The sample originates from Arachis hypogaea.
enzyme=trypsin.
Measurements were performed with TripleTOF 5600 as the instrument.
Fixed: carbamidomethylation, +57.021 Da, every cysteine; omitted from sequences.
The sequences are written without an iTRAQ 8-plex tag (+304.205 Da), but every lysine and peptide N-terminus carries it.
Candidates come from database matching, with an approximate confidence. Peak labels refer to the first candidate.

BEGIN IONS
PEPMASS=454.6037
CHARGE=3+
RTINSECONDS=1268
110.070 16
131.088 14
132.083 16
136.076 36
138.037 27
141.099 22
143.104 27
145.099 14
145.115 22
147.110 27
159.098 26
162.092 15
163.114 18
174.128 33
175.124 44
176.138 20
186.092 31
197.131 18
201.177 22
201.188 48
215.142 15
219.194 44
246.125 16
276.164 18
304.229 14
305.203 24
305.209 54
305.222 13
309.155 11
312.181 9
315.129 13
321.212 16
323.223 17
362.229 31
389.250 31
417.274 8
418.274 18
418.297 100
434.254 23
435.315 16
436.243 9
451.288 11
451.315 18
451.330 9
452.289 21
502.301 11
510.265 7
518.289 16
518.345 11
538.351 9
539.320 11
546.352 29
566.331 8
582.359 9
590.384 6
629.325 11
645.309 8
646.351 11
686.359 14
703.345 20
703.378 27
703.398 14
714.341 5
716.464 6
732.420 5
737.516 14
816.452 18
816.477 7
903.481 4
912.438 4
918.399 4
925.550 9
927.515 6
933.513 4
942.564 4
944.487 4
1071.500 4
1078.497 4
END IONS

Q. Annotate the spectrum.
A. y2+ +TR = 276.164; y3+ +L = 389.250; y4+ +E = 518.289; y5+ +Q = 646.351; y6+ +G = 703.378; y7+ +I = 816.452; b1+ +L = 418.297; b2+ +Q = 546.352; b4+ +IG = 716.464; y5-NH3+ = 629.325; y6-NH3+ = 686.359; internal-GQE = 315.129

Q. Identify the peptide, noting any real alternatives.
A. LQIGQELTR, probability 0.99

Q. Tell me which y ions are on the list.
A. y2, y3, y4, y5, y6 and y7.